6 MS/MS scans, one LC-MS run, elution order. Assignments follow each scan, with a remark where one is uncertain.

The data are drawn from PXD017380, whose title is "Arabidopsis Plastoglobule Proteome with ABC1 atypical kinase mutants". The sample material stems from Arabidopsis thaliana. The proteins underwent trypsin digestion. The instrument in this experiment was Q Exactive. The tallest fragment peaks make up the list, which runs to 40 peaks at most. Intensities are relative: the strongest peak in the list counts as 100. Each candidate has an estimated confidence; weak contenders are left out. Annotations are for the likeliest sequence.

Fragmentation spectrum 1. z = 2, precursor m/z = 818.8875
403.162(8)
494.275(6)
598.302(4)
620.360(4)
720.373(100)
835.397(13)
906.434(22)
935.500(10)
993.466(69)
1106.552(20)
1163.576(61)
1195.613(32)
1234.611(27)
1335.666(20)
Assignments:
- 494.275: y4+
- 720.373: y6+ +PE
- 835.397: y7+ +D
- 906.434: y8+ +A
- 993.466: y9+ +S
- 1106.552: y10+ +L
- 1163.576: y11+ +G
- 1234.611: y12+ +A
- 1335.666: y13+ +T
- 403.162: b3+ +WDT
Matches:
* WDTAGLSADPETFAR (almost certain)
PTMs: none
Explained intensity: 87%

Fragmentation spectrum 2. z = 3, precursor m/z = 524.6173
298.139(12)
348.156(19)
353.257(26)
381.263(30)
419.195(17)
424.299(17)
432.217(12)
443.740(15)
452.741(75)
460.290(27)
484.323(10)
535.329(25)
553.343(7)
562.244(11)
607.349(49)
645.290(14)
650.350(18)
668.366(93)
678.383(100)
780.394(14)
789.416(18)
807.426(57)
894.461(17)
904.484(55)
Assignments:
- 607.349: y5+
- 678.383: y6+ +A
- 807.426: y7+ +E
- 904.484: y8+ +P
- 452.741: y8++
- 553.343: b6+
- 668.366: b7+ +D
- 894.461: b9+ +PE
- 789.416: y7-H2O+
- 443.740: y8-H2O++
- 535.329: b6-H2O+
- 650.350: b7-H2O+
- 298.139: internal PEA
- 348.156: internal EAF
- 419.195: internal EAFA
- 645.290: internal PEAFAE
Matches:
* PLGLATDPEAFAELK (highly likely)
PTMs: none
Explained intensity: 80%

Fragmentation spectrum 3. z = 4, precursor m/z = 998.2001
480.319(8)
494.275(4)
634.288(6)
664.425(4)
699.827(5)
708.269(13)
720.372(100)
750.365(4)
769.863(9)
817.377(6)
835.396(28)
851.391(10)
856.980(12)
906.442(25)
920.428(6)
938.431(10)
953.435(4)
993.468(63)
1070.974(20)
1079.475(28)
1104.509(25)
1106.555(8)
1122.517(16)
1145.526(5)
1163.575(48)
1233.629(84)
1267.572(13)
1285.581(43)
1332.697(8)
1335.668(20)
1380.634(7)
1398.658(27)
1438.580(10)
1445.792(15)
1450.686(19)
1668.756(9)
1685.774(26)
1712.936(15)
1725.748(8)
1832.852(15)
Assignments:
- 494.275: y4+
- 720.372: y6+ +PE
- 835.396: y7+ +D
- 906.442: y8+ +A
- 993.468: y9+ +S
- 1106.555: y10+ +L
- 1163.575: y11+ +G
- 1335.668: y13+ +TA
- 1450.686: y14+ +D
- 1668.756: y15+ +W(+31.99)
- 1079.475: y20++
- 851.391: b8+
- 938.431: b9+ +S
- 1122.517: b11+ +PS
- 1285.581: b12+ +Y
- 1398.658: b13+ +L
- 1685.774: b16+ +TGE
- 1832.852: b17+ +F
- 1070.974: y20-NH3++
- 920.428: b9-H2O+
- 1104.509: b11-H2O+
- 1267.572: b12-H2O+
- 708.269: internal PGDYGW(+31.99)
Matches:
* YLGPFSGESPSYLTGEFPGDYGW(+31.99)DTAGLSADPETFAR (highly likely)
PTMs: dioxidation on W23
Explained intensity: 73%

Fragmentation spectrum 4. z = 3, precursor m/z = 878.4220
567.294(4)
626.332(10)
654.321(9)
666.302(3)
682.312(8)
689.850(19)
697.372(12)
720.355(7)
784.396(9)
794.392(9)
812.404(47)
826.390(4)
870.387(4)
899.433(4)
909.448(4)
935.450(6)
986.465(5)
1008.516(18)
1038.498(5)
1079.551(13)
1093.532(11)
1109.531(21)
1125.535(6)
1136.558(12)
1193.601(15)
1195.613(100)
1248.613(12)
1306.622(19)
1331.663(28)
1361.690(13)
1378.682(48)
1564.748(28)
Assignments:
- 626.332: b5+
- 697.372: b6+ +A
- 812.404: b7+ +D
- 909.448: b8+ +P
- 1008.516: b9+ +V
- 1079.551: b10+ +A
- 1193.601: b11+ +N
- 654.321: b12++ +N
- 1378.682: b13+ +A
- 689.850: b13++
- 1564.748: b14+ +W
- 826.390: b15++ +S
- 794.392: b7-H2O+
- 899.433: b16-NH3++
- 784.396: a7+
- 567.294: internal PVANNA
Matches:
* LFDHLADPVANNAWSYATNFVPGN (highly likely)
PTMs: none
Explained intensity: 49%

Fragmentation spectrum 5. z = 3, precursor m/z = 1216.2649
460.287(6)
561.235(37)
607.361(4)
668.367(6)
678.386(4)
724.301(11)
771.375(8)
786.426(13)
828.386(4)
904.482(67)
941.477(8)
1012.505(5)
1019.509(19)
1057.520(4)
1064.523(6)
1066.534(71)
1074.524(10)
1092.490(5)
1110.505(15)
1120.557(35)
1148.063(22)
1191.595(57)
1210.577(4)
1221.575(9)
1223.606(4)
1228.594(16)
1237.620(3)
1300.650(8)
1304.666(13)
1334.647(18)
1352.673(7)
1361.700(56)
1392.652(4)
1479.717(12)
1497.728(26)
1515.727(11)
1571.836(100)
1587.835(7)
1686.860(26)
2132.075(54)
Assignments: no assignments
Matches: no peptide assigned

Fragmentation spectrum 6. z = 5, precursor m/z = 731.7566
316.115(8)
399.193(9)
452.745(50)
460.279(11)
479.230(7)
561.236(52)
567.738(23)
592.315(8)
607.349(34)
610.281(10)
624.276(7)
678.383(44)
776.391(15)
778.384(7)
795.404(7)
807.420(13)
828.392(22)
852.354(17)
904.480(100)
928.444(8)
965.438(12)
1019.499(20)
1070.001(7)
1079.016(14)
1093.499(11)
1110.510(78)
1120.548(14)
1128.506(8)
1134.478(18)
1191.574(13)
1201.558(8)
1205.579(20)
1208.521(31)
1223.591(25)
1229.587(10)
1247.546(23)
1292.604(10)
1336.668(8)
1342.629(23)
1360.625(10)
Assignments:
- 460.279: y4+
- 607.349: y5+ +F
- 678.383: y6+ +A
- 807.420: y7+ +E
- 904.480: y8+ +P
- 452.745: y8++
- 1019.499: y9+ +D
- 1120.548: y10+ +T
- 1191.574: y11+ +A
- 399.193: b5+
- 795.404: b9+
- 1134.478: b12+ +AE(+23.96)D
- 1247.546: b13+ +L
- 1360.625: b14+ +L
- 479.230: b6-NH3+
- 592.315: b7-NH3+
- 778.384: b9-NH3+
- 1342.629: b14-H2O+
Matches:
* VAGNGPLGEAEDLLYPGGSFDPLGLATDPEAFAELK plus an aluminium ion in place of three protons (+23.958 Da), site not determined (about even)